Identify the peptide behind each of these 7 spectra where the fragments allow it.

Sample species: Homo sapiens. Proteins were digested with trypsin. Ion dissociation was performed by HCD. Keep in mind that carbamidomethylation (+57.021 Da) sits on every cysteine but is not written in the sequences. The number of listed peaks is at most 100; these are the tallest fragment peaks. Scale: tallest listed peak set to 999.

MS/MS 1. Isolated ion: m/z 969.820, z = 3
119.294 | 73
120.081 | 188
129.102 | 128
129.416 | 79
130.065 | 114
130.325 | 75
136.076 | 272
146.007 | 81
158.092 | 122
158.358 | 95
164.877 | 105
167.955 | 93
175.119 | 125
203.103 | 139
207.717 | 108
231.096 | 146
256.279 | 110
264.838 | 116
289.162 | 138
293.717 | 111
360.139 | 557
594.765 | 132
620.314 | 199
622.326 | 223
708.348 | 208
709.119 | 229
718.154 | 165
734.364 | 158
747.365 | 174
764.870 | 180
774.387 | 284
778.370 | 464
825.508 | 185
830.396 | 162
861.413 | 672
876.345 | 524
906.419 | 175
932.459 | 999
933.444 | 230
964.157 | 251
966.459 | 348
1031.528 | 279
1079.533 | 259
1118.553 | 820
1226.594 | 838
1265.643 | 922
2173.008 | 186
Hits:
1. TEEVKQDKDDIINIFSVASGHLYER isolated at M+1 (leaning)
2. TEEVKQDKDDIIN(deam)IFSVASGHLYER (doubtful)
Measured neutral mass: 2906.438 Da (M+1 peak)
Peak identities for the first candidate:
* 120.08 = immonium F
* 136.08 = immonium Y
* 158.09 = y1-17
* 175.12 = y1
* 203.10 = a2
* 231.10 = b2
* 360.14 = b3
* 594.77 = b10^2
* 764.87 = b13^2
* 774.39 = y6
* 830.40 = b7
* 861.41 = y7
* 932.46 = y8
* 1031.53 = y9
* 1118.55 = y10
* 1265.64 = y11

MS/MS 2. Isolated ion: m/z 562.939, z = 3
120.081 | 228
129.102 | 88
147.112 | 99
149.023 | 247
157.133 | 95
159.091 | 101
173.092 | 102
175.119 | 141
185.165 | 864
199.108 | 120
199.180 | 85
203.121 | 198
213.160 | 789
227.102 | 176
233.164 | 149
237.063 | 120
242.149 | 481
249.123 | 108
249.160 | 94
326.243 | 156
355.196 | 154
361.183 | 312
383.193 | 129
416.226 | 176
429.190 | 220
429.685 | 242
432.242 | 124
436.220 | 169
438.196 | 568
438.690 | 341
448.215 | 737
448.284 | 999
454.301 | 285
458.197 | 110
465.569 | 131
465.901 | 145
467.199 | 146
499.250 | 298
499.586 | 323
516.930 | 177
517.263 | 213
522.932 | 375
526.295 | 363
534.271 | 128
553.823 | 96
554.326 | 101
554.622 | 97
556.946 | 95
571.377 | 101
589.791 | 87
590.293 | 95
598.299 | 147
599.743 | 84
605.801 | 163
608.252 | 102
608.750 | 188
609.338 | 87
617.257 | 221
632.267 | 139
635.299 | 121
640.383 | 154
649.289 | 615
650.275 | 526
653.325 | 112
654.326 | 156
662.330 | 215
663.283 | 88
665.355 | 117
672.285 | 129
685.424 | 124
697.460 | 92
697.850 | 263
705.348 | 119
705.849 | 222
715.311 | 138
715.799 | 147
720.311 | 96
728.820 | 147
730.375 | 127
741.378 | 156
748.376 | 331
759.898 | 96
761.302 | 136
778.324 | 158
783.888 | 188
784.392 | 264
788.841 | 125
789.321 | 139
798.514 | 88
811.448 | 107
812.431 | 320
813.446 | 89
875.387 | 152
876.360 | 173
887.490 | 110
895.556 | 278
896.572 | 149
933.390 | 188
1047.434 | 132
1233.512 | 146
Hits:
1. VIIQWN(deam)GPESNSGER (tentative)
2. VIIQWNGPESN(deam)SGER (tentative)
Measured neutral mass: 1685.795 Da
Peak identities for the first candidate:
* 159.09 = immonium W
* 175.12 = y1
* 185.17 = a2
* 213.16 = b2
* 326.24 = b3
* 361.18 = y3
* 429.19 = y8-18^2
* 429.69 = y8-17^2
* 438.20 = y8^2
* 448.22 = y4
* 454.30 = b4
* 458.20 = y9-17^2
* 608.25 = y11-18^2
* 608.75 = y11-17^2
* 617.26 = y11^2
* 632.27 = y6-17
* 640.38 = b5
* 649.29 = y6
* 672.29 = y12-18^2
* 728.82 = y13-18^2
* 761.30 = y7-17
* 812.43 = b7
* 875.39 = y8
* 1047.43 = y10
* 1233.51 = y11

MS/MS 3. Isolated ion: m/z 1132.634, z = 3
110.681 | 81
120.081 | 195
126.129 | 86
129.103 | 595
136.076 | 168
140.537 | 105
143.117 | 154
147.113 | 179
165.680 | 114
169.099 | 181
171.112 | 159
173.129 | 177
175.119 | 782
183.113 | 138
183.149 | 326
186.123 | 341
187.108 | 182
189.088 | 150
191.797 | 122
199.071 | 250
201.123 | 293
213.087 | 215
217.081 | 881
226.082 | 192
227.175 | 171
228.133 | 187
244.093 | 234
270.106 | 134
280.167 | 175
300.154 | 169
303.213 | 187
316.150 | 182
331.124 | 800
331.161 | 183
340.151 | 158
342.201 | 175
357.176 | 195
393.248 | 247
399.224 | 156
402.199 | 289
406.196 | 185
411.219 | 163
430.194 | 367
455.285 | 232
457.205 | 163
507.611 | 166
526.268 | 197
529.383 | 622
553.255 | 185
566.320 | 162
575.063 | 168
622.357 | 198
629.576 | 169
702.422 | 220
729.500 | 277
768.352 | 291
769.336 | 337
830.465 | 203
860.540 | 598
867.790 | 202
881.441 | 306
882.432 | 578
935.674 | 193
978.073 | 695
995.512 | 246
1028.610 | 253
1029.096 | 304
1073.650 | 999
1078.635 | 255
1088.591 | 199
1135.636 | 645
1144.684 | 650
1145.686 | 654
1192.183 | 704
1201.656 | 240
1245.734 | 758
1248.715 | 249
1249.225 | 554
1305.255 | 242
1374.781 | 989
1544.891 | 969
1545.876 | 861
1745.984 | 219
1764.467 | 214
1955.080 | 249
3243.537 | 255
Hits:
1. SENVQDLLLLDVTPLSLGIETAGGVMTVLIKR isolated at M+1 (fairly confident)
Modified residues: none
Calculated monoisotopic mass: 3393.8793 Da
Intensity explained: 67%
Measured neutral mass: 3394.880 Da (M+1 peak)
Peak identities:
* 143.12 = int LG-28
* 171.11 = int LG
* 173.13 = int VT-28
* 175.12 = y1
* 183.11 = int VT-18
* 189.09 = a2
* 199.07 = b2-18
* 201.12 = int VT
* 217.08 = b2
* 226.08 = int EN-18
* 227.18 = int LL
* 228.13 = int VQ
* 244.09 = int EN
* 300.15 = int GIE
* 303.21 = y2
* 316.15 = int DVT
* 331.12 = b3
* 342.20 = int DLL
* 357.18 = int QDL
* 399.22 = int TPLS
* 402.20 = a4
* 430.19 = b4
* 455.29 = int DLLL
* 457.21 = int NVQD
* 529.38 = y4
* 729.50 = y6
* 768.35 = b7-18
* 769.34 = b7-17
* 860.54 = y7
* 881.44 = b8-18
* 882.43 = b8-17
* 978.07 = y19^2
* 995.51 = b9-17
* 1028.61 = y20^2
* 1073.65 = y10
* 1135.64 = y22^2
* 1144.68 = y11
* 1145.69 = y11 13C
* 1192.18 = y23^2
* 1245.73 = y12
* 1248.72 = y24^2
* 1249.23 = y24^2 13C
* 1305.26 = y25^2
* 1374.78 = y13
* 1544.89 = y15

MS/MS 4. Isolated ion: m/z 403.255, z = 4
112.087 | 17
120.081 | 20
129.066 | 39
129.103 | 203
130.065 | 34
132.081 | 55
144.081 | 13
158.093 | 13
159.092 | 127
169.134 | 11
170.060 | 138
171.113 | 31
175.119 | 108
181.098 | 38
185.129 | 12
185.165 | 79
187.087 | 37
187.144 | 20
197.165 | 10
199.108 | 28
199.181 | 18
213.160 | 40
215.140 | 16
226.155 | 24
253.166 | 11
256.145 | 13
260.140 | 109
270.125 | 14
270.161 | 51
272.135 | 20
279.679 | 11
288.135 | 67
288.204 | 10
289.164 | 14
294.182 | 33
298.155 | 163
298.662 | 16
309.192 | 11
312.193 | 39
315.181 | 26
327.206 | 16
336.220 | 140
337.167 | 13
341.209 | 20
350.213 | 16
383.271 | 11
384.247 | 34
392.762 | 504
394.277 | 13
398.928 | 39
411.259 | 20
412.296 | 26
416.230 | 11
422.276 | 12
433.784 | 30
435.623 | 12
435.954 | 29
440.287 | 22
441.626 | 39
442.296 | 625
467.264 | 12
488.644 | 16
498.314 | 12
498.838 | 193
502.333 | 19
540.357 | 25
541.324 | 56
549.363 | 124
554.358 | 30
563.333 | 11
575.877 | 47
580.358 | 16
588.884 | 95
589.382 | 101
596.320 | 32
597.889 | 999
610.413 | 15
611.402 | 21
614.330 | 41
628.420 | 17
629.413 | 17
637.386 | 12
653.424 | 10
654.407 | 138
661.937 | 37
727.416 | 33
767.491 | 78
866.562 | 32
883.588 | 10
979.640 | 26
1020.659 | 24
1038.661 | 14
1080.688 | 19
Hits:
1. TWKPTLVILRINR (confident)
Modified residues: none
Calculated monoisotopic mass: 1608.9828 Da
Intensity explained: 78%
Measured neutral mass: 1608.991 Da
Peak identities:
* 112.09 = immonium R-17
* 158.09 = y1-17
* 159.09 = immonium W
* 171.11 = int PT-28
* 175.12 = y1
* 181.10 = int PT-18
* 185.17 = int LV-28
* 187.14 = int TL-28
* 199.11 = int PT
* 213.16 = int LV
* 215.14 = int TL
* 226.16 = int KP
* 260.14 = a2
* 270.13 = b2-18
* 272.14 = y2-17
* 279.68 = y4^2
* 288.14 = b2
* 289.16 = y2
* 294.18 = int PTL-18
* 298.66 = b5-18^2
* 309.19 = int KPT-18
* 312.19 = int PTL
* 315.18 = int WK
* 327.21 = int KPT
* 336.22 = y5^2
* 384.25 = y6-17^2
* 392.76 = y6^2
* 398.93 = y10^3
* 411.26 = int PTLV
* 416.23 = b3
* 433.78 = y7-17^2
* 440.29 = int KPTL
* 441.63 = y11^3
* 442.30 = y7^2
* 498.84 = y8^2
* 540.36 = y9-18^2
* 541.32 = y4-17
* 549.36 = y9^2
* 588.88 = y10-18^2
* 589.38 = y10-17^2
* 596.32 = b5-18
* 597.89 = y10^2
* 614.33 = b5
* 653.42 = y11-17^2
* 654.41 = y5-17
* 661.94 = y11^2
* 727.42 = b6
* 767.49 = y6-17
* 866.56 = y7-17
* 883.59 = y7
* 979.64 = y8-17
* 1080.69 = y9-17

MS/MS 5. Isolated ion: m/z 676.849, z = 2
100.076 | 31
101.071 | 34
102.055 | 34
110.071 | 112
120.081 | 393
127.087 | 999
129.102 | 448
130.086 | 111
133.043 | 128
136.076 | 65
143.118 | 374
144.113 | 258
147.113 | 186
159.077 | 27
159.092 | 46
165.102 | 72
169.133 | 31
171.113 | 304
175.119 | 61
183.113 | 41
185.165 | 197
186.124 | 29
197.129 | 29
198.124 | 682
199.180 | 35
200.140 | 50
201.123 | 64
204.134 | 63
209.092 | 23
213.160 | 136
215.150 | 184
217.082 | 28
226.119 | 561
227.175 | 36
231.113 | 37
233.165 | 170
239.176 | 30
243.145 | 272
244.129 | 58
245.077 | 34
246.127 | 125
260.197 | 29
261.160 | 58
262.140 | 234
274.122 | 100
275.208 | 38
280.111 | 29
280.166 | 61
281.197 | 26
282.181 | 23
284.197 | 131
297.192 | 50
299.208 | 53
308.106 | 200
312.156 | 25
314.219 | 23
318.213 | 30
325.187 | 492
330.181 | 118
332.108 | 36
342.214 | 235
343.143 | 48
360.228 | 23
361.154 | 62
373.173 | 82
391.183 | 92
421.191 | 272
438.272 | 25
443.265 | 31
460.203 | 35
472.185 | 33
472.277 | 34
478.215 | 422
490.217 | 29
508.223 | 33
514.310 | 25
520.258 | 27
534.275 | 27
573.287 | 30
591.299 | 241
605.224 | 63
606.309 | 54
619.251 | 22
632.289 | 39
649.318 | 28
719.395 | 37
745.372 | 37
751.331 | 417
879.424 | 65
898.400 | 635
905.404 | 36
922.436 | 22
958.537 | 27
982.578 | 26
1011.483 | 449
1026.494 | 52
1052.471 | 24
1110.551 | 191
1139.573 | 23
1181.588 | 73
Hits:
1. (carb)-KAVLFCLSEDK (fairly confident)
2. K(carb)AVLFCLSEDK (doubtful)
Modified residues: carbamylation on the N-terminus
Calculated monoisotopic mass: 1351.6806 Da
Intensity explained: 71%
Measured neutral mass: 1351.683 Da
Peak identities for the first candidate:
* 102.06 = immonium E
* 120.08 = immonium F
* 129.10 = y1-18
* 130.09 = y1-17
* 133.04 = immonium C(cam)
* 143.12 = int AV-28
* 144.11 = a1
* 147.11 = y1
* 171.11 = int AV
* 183.11 = int LS-18
* 185.17 = int VL-28
* 201.12 = int LS
* 213.16 = int VL
* 215.15 = a2
* 217.08 = int SE
* 226.12 = b2-17
* 233.17 = int LF-28
* 243.15 = b2
* 244.13 = y2-18
* 245.08 = int ED
* 246.13 = int CL-28
* 261.16 = int LF
* 262.14 = y2
* 274.12 = int CL
* 280.11 = int FC-28
* 284.20 = int AVL
* 308.11 = int FC
* 314.22 = a3
* 325.19 = b3-17
* 332.11 = int SED
* 342.21 = b3
* 343.14 = int CLS-18
* 360.23 = int VLF
* 361.15 = int CLS
* 373.17 = y3-18
* 391.18 = y3
* 421.19 = int LFC
* 438.27 = b4-17
* 460.20 = y4-18
* 478.22 = y4
* 508.22 = int FCLS
* 520.26 = int VLFC
* 534.28 = int LFCL
* 573.29 = y5-18
* 591.30 = y5
* 745.37 = b6-17
* 751.33 = y6
* 898.40 = y7
* 1011.48 = y8
* 1110.55 = y9
* 1181.59 = y10

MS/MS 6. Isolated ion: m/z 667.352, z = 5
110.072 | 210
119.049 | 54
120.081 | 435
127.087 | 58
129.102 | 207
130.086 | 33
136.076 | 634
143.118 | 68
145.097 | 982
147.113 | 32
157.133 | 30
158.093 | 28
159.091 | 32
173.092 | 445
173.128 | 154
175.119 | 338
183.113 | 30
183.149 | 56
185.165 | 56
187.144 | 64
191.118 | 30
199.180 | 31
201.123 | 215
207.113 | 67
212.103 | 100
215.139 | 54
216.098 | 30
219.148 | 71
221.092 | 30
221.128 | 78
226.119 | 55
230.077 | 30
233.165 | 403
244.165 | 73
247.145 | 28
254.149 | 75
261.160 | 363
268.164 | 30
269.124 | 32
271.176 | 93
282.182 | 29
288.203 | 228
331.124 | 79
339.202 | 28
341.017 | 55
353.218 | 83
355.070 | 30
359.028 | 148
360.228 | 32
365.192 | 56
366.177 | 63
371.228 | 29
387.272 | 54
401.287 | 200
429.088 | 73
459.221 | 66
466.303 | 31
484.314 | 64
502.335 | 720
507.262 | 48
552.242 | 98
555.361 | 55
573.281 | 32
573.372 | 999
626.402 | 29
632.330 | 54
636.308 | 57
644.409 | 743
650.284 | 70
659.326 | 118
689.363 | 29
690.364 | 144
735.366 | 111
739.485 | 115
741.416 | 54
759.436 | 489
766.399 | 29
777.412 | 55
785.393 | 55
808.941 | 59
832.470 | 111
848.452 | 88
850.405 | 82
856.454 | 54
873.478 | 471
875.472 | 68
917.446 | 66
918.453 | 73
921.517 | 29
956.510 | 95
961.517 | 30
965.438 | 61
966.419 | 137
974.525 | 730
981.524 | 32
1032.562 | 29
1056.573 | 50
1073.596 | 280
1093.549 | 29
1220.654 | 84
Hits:
1. TAYGPNGMNKMVINHLEKLFVTNDAATILR isolated at M+1 (leaning)
2. TAYGPN(deam)GMNKMVINHLEKLFVTNDAATILR (doubtful)
Measured neutral mass: 3331.724 Da (M+1 peak)
Peak identities for the first candidate:
* 110.07 = immonium H
* 120.08 = immonium F
* 136.08 = immonium Y
* 145.10 = a2
* 158.09 = y1-17
* 173.09 = b2
* 173.13 = int VT-28
* 175.12 = y1
* 183.11 = int VT-18
* 187.14 = int TI-28
* 201.12 = int VT
* 212.10 = int PN
* 215.14 = int TI
* 216.10 = int TN
* 219.15 = int FV-28
* 221.09 = int YG
* 230.08 = int ND
* 233.17 = int LF-28
* 247.15 = int FV
* 261.16 = int LF
* 269.12 = int GPN
* 271.18 = y2-17
* 288.20 = y2
* 331.12 = int TND
* 353.22 = int LEK-18
* 360.23 = int LFV
* 365.19 = int INH
* 371.23 = int LEK
* 401.29 = y3
* 484.31 = int LEKL
* 502.34 = y4
* 555.36 = y5-18
* 573.37 = y5
* 626.40 = y6-18
* 644.41 = y6
* 759.44 = y7
* 856.45 = y8-17
* 873.48 = y8
* 956.51 = y9-18
* 974.53 = y9
* 1056.57 = y10-17
* 1073.60 = y10
* 1220.65 = y11

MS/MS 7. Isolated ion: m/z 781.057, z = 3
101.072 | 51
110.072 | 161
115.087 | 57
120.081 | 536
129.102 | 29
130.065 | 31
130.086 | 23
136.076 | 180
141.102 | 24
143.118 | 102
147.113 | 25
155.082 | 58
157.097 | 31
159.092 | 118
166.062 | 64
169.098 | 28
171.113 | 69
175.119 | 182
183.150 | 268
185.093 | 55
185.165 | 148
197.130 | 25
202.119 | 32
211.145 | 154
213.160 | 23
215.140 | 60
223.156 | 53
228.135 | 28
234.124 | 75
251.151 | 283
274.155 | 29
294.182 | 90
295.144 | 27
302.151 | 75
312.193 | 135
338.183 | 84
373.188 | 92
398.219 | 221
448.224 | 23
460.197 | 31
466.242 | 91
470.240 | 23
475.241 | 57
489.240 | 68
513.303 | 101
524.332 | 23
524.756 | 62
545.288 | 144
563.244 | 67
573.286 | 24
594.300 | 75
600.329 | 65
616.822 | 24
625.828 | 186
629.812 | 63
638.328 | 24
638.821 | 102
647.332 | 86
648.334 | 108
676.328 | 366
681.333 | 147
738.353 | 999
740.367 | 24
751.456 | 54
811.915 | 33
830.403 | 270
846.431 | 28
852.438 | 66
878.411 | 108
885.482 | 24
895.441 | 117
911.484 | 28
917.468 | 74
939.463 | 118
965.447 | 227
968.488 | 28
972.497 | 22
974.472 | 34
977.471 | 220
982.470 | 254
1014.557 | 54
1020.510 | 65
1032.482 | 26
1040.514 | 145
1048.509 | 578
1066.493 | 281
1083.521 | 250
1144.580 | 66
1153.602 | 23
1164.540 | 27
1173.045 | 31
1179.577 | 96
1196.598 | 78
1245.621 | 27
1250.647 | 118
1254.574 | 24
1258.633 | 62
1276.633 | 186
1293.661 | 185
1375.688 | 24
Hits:
1. LHFFMPGFAPLTSR(cit)GSQQYR (confident)
Modified residues: citrullination on R14
Calculated monoisotopic mass: 2340.1474 Da
Intensity explained: 75%
Measured neutral mass: 2340.149 Da
Peak identities:
* 101.07 = immonium Q
* 110.07 = immonium H
* 120.08 = immonium F
* 136.08 = immonium Y
* 141.10 = int AP-28
* 155.08 = int PG
* 169.10 = int AP
* 175.12 = y1
* 183.15 = int PL-28
* 197.13 = int LT-18
* 211.15 = int PL
* 215.14 = int LT
* 223.16 = a2
* 251.15 = b2
* 294.18 = int PLT-18
* 295.14 = int FF
* 302.15 = int PGF
* 312.19 = int PLT
* 338.18 = y2
* 373.19 = int PGFA
* 398.22 = b3
* 448.22 = y7^2
* 466.24 = y3
* 470.24 = int PGFAP
* 489.24 = b8^2
* 524.76 = b9^2
* 545.29 = b4
* 563.24 = int HFFM
* 573.29 = b10^2
* 594.30 = y4
* 638.33 = y11-18^2
* 638.82 = y11-17^2
* 647.33 = y11^2
* 648.33 = a5
* 676.33 = b5
* 681.33 = y5
* 738.35 = y6
* 830.40 = b7
* 878.41 = y7-17
* 895.44 = y7
* 965.45 = y8-17
* 977.47 = b8
* 982.47 = y8
* 1020.51 = a9
* 1048.51 = b9
* 1066.49 = y9-17
* 1083.52 = y9
* 1179.58 = y10-17
* 1196.60 = y10
* 1276.63 = y11-17
* 1293.66 = y11